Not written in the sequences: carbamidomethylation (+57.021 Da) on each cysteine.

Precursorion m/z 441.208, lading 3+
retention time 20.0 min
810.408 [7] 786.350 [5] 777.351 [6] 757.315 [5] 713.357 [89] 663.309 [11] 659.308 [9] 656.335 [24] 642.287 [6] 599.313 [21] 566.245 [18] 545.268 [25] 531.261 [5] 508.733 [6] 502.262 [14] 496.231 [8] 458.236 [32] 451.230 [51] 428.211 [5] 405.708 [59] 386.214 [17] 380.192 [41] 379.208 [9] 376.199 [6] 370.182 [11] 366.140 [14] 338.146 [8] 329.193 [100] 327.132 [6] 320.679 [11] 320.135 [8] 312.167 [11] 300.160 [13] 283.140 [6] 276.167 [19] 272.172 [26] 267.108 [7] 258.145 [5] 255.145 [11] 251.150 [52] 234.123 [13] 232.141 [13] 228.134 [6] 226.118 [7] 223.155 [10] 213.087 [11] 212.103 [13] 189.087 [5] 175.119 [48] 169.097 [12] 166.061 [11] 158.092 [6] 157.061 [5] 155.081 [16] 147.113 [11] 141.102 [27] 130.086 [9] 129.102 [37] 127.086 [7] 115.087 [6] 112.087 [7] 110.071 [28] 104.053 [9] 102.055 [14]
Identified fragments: y1 +R 175.119, y2 +P 272.172, y3 +G 329.193, y4 +E 458.236, y5 +S 545.268, y6 +N 659.308, b2 +LH 251.150, b3 +E 380.192, b4 +A 451.230, b4++ 226.118, b6 +PD 663.309, b7 +N 777.351, y1-NH3 158.092, y2-NH3 255.145, y3-NH3 312.167, y6-NH3 642.287, y7-NH3 757.315, a2 223.155, internal-GP-CO 127.086, internal-AP-CO 141.102, internal-GP 155.081, internal-AP 169.097, internal-PD 213.087, internal-HE 267.108, internal-HEA-H2O 320.135, internal-PDN 327.132, internal-HEA 338.146, imm(E) 102.055, imm(H) 110.071, imm(R-NH3) 112.087
Likeliest peptide: LHEAPDNSEGPR
Posterior probability: 99%
Modifications: none
Formula: C54H84N18O21
Monoisotopic mass: 1320.6058 Da
Matched intensity: 54%
Bonds covered: 9 of 11
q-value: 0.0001
Neutral mass: 1320.602 Da
Residues the ladder does not order: L1-H2, P5-D6

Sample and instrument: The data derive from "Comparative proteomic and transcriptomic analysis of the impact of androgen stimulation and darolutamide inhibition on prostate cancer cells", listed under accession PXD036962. The material is from Homo sapiens. Experimental condition: strain: VCaP; material: prostate cancer cell line. Proteins were proteolysed with trypsin. The instrument was Q Exactive Plus, and the fragmentation method was HCD.